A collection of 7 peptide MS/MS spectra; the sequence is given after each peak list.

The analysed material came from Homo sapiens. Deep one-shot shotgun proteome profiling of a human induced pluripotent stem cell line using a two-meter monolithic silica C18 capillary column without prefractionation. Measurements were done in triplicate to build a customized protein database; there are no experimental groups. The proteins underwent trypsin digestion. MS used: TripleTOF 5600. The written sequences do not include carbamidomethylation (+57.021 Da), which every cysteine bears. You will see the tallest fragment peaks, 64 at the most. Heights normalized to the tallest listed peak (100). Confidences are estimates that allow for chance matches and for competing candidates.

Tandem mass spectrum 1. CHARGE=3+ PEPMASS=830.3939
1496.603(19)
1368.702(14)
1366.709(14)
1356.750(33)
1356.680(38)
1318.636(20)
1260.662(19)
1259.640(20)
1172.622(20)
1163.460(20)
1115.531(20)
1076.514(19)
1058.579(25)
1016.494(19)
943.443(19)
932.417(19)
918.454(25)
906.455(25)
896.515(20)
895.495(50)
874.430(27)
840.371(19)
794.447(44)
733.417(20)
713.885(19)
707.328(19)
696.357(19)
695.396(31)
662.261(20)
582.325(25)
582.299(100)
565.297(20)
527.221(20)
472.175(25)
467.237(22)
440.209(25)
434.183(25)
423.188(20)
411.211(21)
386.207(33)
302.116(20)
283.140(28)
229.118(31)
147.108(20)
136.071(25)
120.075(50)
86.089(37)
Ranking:
- EDGSFSFYSLPSGGYTVIPFYR - very likely, 90%
Backbone bonds with an ion: 8 of 21 | Precursor neutral mass: 2488.160 Da
Explained peaks:
1496.603(19) (?)
1368.702(14) (?)
1366.709(14) (?)
1356.750(33) (?)
1356.680(38) (y_12)
1318.636(20) (?)
1260.662(19) (?)
1259.640(20) (y_11)
1172.622(20) (y_10)
1163.460(20) (?)
1115.531(20) (?)
1076.514(19) (?)
1058.579(25) (y_8)
1016.494(19) (?)
943.443(19) (?)
932.417(19) (?)
918.454(25) (?)
906.455(25) (?)
896.515(20) (?)
895.495(50) (y_7)
874.430(27) (?)
840.371(19) (?)
794.447(44) (y_6)
733.417(20) (?)
713.885(19) (?)
707.328(19) (?)
696.357(19) (?)
695.396(31) (y_5)
662.261(20) (?)
582.325(25) (?)
582.299(100) (y_4)
565.297(20) (?)
527.221(20) (?)
472.175(25) (?)
467.237(22) (y_3-H2O)
440.209(25) (?)
434.183(25) (?)
423.188(20) (?)
411.211(21) (?)
386.207(33) (?)
302.116(20) (?)
283.140(28) (y_4-NH3++)
229.118(31) (?)
147.108(20) (?)
136.071(25) (?)
120.075(50) (?)
86.089(37) (?)

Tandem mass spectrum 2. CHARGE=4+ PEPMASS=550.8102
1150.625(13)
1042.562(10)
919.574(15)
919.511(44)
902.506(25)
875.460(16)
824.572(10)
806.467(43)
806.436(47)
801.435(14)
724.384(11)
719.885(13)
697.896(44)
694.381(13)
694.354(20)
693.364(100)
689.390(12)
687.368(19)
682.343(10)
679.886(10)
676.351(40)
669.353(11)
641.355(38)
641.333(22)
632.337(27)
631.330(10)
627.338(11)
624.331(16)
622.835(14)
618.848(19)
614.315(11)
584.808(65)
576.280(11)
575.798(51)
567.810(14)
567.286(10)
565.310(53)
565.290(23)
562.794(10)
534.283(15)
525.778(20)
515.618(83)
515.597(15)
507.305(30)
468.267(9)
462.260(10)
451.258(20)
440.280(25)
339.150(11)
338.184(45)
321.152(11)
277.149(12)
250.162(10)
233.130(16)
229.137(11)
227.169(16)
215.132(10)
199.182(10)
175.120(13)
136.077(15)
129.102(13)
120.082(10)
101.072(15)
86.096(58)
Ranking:
- LPAELGPQLLHKIIDGICGR - very likely, 90%
Backbone bonds with an ion: 5 of 19 | Source protein: COMM domain-containing protein 8 (COMMD8, Q9NX08) | Precursor neutral mass: 2199.212 Da
Explained peaks:
1150.625(13) (y_10-H2O)
1042.562(10) (?)
919.574(15) (?)
919.511(44) (b_9)
902.506(25) (b_9-NH3)
875.460(16) (?)
824.572(10) (?)
806.467(43) (?)
806.436(47) (b_8)
801.435(14) (y_14-H2O++)
724.384(11) (?)
719.885(13) (?)
697.896(44) (y_12++)
694.381(13) (?)
694.354(20) (?)
693.364(100) (?)
689.390(12) (y_12-NH3++)
687.368(19) (?)
682.343(10) (?)
679.886(10) (?)
676.351(40) (?)
669.353(11) (?)
641.355(38) (y_11++)
641.333(22) (?)
632.337(27) (y_11-H2O++)
631.330(10) (?)
627.338(11) (?)
624.331(16) (?)
622.835(14) (?)
618.848(19) (?)
614.315(11) (?)
584.808(65) (y_10++)
576.280(11) (?)
575.798(51) (y_10-H2O++)
567.810(14) (?)
567.286(10) (?)
565.310(53) (?)
565.290(23) (?)
562.794(10) (?)
534.283(15) (?)
525.778(20) (?)
515.618(83) (?)
515.597(15) (?)
507.305(30) (?)
468.267(9) (?)
462.260(10) (?)
451.258(20) (?)
440.280(25) (?)
339.150(11) (y_6++)
338.184(45) (?)
321.152(11) (?)
277.149(12) (?)
250.162(10) (?)
233.130(16) (?)
229.137(11) (?)
227.169(16) (?)
215.132(10) (?)
199.182(10) (?)
175.120(13) (y_1)
136.077(15) (?)
129.102(13) (?)
120.082(10) (?)
101.072(15) (?)
86.096(58) (L/I immonium)

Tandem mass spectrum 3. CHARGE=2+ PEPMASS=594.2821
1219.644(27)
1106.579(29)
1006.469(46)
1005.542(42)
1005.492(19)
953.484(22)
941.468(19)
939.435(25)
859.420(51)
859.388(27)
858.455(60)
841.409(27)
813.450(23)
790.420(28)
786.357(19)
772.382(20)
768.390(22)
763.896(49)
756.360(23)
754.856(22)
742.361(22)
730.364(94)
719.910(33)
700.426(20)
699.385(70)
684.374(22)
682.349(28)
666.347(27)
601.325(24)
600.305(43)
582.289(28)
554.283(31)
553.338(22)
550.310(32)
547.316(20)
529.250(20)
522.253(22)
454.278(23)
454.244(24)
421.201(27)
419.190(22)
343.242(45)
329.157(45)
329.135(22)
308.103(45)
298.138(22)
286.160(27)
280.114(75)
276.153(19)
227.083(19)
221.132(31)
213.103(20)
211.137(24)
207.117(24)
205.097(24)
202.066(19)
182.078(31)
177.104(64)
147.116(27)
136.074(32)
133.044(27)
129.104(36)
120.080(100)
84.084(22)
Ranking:
- TFLHTVCFY - very likely, 95%
Backbone bonds with an ion: 5 of 8 | Source protein: RNA polymerase II subunit A C-terminal domain phosphatase SSU72 (SSU72, Q9NP77) | Precursor neutral mass: 1186.550 Da
Explained peaks:
1219.644(27) (?)
1106.579(29) (?)
1006.469(46) (b_8)
1005.542(42) (?)
1005.492(19) (?)
953.484(22) (?)
941.468(19) (?)
939.435(25) (y_7)
859.420(51) (b_7)
859.388(27) (?)
858.455(60) (?)
841.409(27) (b_7-H2O)
813.450(23) (?)
790.420(28) (?)
786.357(19) (?)
772.382(20) (?)
768.390(22) (?)
763.896(49) (?)
756.360(23) (?)
754.856(22) (?)
742.361(22) (?)
730.364(94) (?)
719.910(33) (?)
700.426(20) (?)
699.385(70) (b_6)
684.374(22) (?)
682.349(28) (?)
666.347(27) (?)
601.325(24) (?)
600.305(43) (b_5)
582.289(28) (b_5-H2O)
554.283(31) (?)
553.338(22) (?)
550.310(32) (?)
547.316(20) (?)
529.250(20) (?)
522.253(22) (?)
454.278(23) (?)
454.244(24) (?)
421.201(27) (b_7-H2O++)
419.190(22) (?)
343.242(45) (?)
329.157(45) (?)
329.135(22) (?)
308.103(45) (?)
298.138(22) (?)
286.160(27) (?)
280.114(75) (?)
276.153(19) (?)
227.083(19) (?)
221.132(31) (a_2)
213.103(20) (?)
211.137(24) (?)
207.117(24) (?)
205.097(24) (?)
202.066(19) (?)
182.078(31) (y_1)
177.104(64) (?)
147.116(27) (?)
136.074(32) (Y immonium)
133.044(27) (?)
129.104(36) (?)
120.080(100) (F immonium)
84.084(22) (?)

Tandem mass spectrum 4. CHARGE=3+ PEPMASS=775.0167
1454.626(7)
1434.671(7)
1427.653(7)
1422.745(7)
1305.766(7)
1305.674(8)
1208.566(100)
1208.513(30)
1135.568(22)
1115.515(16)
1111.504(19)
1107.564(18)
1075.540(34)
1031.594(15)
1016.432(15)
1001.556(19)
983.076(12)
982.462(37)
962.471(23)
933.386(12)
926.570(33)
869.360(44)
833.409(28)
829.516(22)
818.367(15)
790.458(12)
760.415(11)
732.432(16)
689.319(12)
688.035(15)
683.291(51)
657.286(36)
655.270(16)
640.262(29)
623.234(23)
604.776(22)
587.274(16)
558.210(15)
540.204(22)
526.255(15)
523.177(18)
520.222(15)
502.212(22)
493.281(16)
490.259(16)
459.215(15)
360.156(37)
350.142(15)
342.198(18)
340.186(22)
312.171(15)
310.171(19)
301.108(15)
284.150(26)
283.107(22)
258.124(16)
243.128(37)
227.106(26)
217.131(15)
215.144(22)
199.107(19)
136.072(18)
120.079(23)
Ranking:
- EGNQEVPFDVPELWYEDEK - near certain, 99%
Backbone bonds with an ion: 9 of 18 | Source protein: Leucine-rich PPR motif-containing protein, mitochondrial (LRPPRC, P42704) | Precursor neutral mass: 2322.028 Da
Explained peaks:
1454.626(7) (?)
1434.671(7) (?)
1427.653(7) (?)
1422.745(7) (?)
1305.766(7) (?)
1305.674(8) (?)
1208.566(100) (y_9)
1208.513(30) (?)
1135.568(22) (?)
1115.515(16) (b_10)
1111.504(19) (y_8)
1107.564(18) (?)
1075.540(34) (?)
1031.594(15) (?)
1016.432(15) (b_9)
1001.556(19) (?)
983.076(12) (?)
982.462(37) (y_7)
962.471(23) (?)
933.386(12) (?)
926.570(33) (?)
869.360(44) (y_6)
833.409(28) (?)
829.516(22) (?)
818.367(15) (?)
790.458(12) (?)
760.415(11) (?)
732.432(16) (?)
689.319(12) (?)
688.035(15) (?)
683.291(51) (y_5)
657.286(36) (b_6)
655.270(16) (?)
640.262(29) (b_6-NH3)
623.234(23) (?)
604.776(22) (y_9++)
587.274(16) (?)
558.210(15) (b_5)
540.204(22) (b_5-H2O)
526.255(15) (?)
523.177(18) (?)
520.222(15) (y_4)
502.212(22) (y_4-H2O)
493.281(16) (?)
490.259(16) (?)
459.215(15) (?)
360.156(37) (internal PFD)
350.142(15) (?)
342.198(18) (?)
340.186(22) (internal PEL)
312.171(15) (?)
310.171(19) (?)
301.108(15) (?)
284.150(26) (?)
283.107(22) (b_3-H2O)
258.124(16) (?)
243.128(37) (?)
227.106(26) (?)
217.131(15) (?)
215.144(22) (?)
199.107(19) (?)
136.072(18) (?)
120.079(23) (F immonium)

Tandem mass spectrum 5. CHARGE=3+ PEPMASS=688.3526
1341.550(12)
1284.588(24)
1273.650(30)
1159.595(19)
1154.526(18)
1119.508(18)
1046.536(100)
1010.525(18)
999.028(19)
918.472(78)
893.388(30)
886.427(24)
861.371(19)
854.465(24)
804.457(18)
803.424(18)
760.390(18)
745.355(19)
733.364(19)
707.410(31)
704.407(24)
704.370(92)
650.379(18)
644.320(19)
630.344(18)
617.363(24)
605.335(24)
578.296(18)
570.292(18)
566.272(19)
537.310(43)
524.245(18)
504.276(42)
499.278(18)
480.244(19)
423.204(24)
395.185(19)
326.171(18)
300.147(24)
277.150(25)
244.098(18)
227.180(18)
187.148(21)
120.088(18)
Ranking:
- GSIYLAGQNIQDVSLESLR - very likely, 90%
Backbone bonds with an ion: 7 of 18 | Source protein: Iron-sulfur clusters transporter ABCB7, mitochondrial (ABCB7, O75027) | Precursor neutral mass: 2062.036 Da
Explained peaks:
1341.550(12) (?)
1284.588(24) (?)
1273.650(30) (y_11)
1159.595(19) (?)
1154.526(18) (?)
1119.508(18) (?)
1046.536(100) (y_9)
1010.525(18) (?)
999.028(19) (?)
918.472(78) (y_8)
893.388(30) (?)
886.427(24) (b_9-H2O)
861.371(19) (?)
854.465(24) (?)
804.457(18) (?)
803.424(18) (?)
760.390(18) (?)
745.355(19) (?)
733.364(19) (?)
707.410(31) (?)
704.407(24) (y_6)
704.370(92) (?)
650.379(18) (?)
644.320(19) (?)
630.344(18) (?)
617.363(24) (y_5)
605.335(24) (b_6)
578.296(18) (?)
570.292(18) (?)
566.272(19) (?)
537.310(43) (?)
524.245(18) (?)
504.276(42) (y_4)
499.278(18) (?)
480.244(19) (?)
423.204(24) (?)
395.185(19) (?)
326.171(18) (?)
300.147(24) (?)
277.150(25) (?)
244.098(18) (?)
227.180(18) (?)
187.148(21) (?)
120.088(18) (?)

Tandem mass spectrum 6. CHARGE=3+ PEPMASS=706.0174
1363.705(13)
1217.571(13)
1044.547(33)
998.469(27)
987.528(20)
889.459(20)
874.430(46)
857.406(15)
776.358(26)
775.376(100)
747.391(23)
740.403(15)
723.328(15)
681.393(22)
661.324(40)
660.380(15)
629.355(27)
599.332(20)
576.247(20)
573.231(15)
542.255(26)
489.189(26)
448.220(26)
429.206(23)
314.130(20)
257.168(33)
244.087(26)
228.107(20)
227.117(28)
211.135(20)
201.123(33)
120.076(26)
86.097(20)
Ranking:
- DQAPDEFVGLGLVGGNVDWK - very likely, 90%
Backbone bonds with an ion: 6 of 19 | Source protein: Brefeldin A-inhibited guanine nucleotide-exchange protein 1 (ARFGEF1, Q9Y6D6) | Precursor neutral mass: 2115.030 Da
Explained peaks:
1363.705(13) (?)
1217.571(13) (?)
1044.547(33) (y_10)
998.469(27) (?)
987.528(20) (y_9)
889.459(20) (?)
874.430(46) (y_8)
857.406(15) (y_8-NH3)
776.358(26) (?)
775.376(100) (y_7)
747.391(23) (?)
740.403(15) (?)
723.328(15) (?)
681.393(22) (?)
661.324(40) (y_5)
660.380(15) (?)
629.355(27) (?)
599.332(20) (?)
576.247(20) (?)
573.231(15) (?)
542.255(26) (?)
489.189(26) (?)
448.220(26) (y_3)
429.206(23) (y_8-NH3++)
314.130(20) (?)
257.168(33) (?)
244.087(26) (?)
228.107(20) (?)
227.117(28) (?)
211.135(20) (?)
201.123(33) (?)
120.076(26) (?)
86.097(20) (L/I immonium)

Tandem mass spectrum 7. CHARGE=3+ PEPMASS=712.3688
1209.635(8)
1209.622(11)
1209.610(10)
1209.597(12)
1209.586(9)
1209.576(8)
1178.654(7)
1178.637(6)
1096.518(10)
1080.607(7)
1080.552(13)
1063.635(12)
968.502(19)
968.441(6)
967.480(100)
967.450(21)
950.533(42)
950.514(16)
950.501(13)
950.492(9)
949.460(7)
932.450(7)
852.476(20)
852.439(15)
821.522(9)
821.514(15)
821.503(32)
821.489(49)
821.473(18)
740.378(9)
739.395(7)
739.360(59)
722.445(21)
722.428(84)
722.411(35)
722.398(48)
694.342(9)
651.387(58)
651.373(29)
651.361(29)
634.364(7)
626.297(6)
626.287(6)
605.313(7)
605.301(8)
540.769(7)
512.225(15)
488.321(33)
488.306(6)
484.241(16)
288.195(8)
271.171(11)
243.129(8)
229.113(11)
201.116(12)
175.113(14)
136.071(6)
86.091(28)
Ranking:
- EIKRATLNELVEYVSTNR - very likely, 90%
Backbone bonds with an ion: 6 of 17 | Source protein: Serine/threonine-protein phosphatase 2A 56 kDa regulatory subunit alpha isoform (PPP2R5A, Q15172) | Precursor neutral mass: 2134.085 Da
Explained peaks:
1209.635(8) (?)
1209.622(11) (?)
1209.610(10) (y_10)
1209.597(12) (?)
1209.586(9) (?)
1209.576(8) (?)
1178.654(7) (?)
1178.637(6) (?)
1096.518(10) (?)
1080.607(7) (?)
1080.552(13) (y_9)
1063.635(12) (?)
968.502(19) (?)
968.441(6) (?)
967.480(100) (y_8)
967.450(21) (?)
950.533(42) (?)
950.514(16) (?)
950.501(13) (?)
950.492(9) (?)
949.460(7) (y_8-H2O)
932.450(7) (?)
852.476(20) (?)
852.439(15) (?)
821.522(9) (?)
821.514(15) (?)
821.503(32) (?)
821.489(49) (?)
821.473(18) (?)
740.378(9) (?)
739.395(7) (?)
739.360(59) (y_6)
722.445(21) (?)
722.428(84) (?)
722.411(35) (?)
722.398(48) (?)
694.342(9) (?)
651.387(58) (?)
651.373(29) (?)
651.361(29) (?)
634.364(7) (b_11++)
626.297(6) (?)
626.287(6) (?)
605.313(7) (y_10++)
605.301(8) (?)
540.769(7) (?)
512.225(15) (?)
488.321(33) (?)
488.306(6) (?)
484.241(16) (y_8++)
288.195(8) (?)
271.171(11) (?)
243.129(8) (b_2)
229.113(11) (?)
201.116(12) (?)
175.113(14) (?)
136.071(6) (?)
86.091(28) (?)